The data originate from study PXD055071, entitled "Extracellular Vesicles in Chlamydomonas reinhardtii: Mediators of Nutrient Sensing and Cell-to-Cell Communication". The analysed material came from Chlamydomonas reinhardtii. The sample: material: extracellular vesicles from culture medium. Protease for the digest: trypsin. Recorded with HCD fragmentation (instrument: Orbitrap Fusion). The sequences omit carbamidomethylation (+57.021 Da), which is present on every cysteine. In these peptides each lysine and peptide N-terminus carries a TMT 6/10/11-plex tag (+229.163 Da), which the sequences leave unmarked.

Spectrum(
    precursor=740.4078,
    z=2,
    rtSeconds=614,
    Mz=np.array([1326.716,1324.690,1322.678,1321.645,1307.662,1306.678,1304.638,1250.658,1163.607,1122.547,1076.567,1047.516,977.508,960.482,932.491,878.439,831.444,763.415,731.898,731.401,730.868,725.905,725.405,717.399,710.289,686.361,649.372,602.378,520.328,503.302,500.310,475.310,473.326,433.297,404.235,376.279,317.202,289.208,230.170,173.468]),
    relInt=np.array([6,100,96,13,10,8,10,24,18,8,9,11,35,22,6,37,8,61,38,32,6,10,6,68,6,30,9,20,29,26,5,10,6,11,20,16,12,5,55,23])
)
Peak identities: intact tag at 230.170, a1 at 289.208, b1 at 317.202, y1 at 376.279, b2 at 404.235, y2 at 433.297, a3 at 475.310, b3 at 503.302, y3 at 520.328, y4 at 649.372, b5 at 717.399, p-H2O²⁺ at 731.401, p-NH3²⁺ at 731.898, y5 at 763.415, b6 at 831.444, y6 at 878.439, a7 at 932.491, b7 at 960.482, y7 at 977.508, b8 at 1047.516, y9 at 1163.607
Peptide: SSVVDNESGK
Confidence: near certain, 99%
Other possibilities: n/a
Formula: C56[13C]8H108N14[15N]2O23 | Precursor mass error: +1.9 ppm | Cleavages seen: 9 of 9 | Source protein: procollagen-proline 4-dioxygenase (CHLRE_03g160200v5, A8J7D3) | Organism: Chlamydomonas reinhardtii | Precursor neutral mass: 1478.801 Da | Residues whose order the peaks leave open: none